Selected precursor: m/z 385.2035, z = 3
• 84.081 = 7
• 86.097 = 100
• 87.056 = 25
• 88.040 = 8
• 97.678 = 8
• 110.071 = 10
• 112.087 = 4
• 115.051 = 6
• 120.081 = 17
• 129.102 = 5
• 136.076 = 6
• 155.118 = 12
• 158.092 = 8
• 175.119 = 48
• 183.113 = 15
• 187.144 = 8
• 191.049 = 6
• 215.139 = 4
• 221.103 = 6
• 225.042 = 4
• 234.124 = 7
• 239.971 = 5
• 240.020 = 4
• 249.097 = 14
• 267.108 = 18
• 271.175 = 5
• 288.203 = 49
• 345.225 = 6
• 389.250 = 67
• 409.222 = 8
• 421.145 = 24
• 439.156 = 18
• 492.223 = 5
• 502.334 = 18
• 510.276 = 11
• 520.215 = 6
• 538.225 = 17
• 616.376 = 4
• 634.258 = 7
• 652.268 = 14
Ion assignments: 175.119 = y1, 288.203 = y2, 389.250 = y3, 502.334 = y4, 616.376 = y5, 267.108 = b2, 439.156 = b4, 538.225 = b5, 652.268 = b6, 158.092 = y1-17, 271.175 = y2-17, 249.097 = b2-18, 421.145 = b4-18, 520.215 = b5-18, 634.258 = b6-18, 187.144 = internal IT-28, 215.139 = internal IT, 86.097 = immonium L/I, 87.056 = immonium N, 88.040 = immonium D, 110.071 = immonium H, 112.087 = immonium R-17
Call: EHGDVNITLR
Match confidence: confident, 99%
Modifications: none
Molecular formula: C48H80N16O17
Calculated mass: 1152.5887 Da
Precursor error: -0.1 ppm
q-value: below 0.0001
Source protein: Ribosomal protein S6 (LtaPh_3404400, A0A640KX95)
Observed mass: 1152.589 Da
Order not shown by the fragments: E1-H2, G3-D4

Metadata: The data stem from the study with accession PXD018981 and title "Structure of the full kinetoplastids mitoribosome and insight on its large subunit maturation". The study's record names Leishmania tarentolae and Trypanosoma cruzi cruzi. Cleavage enzyme: trypsin. Instrument: Q Exactive (fragmentation by HCD).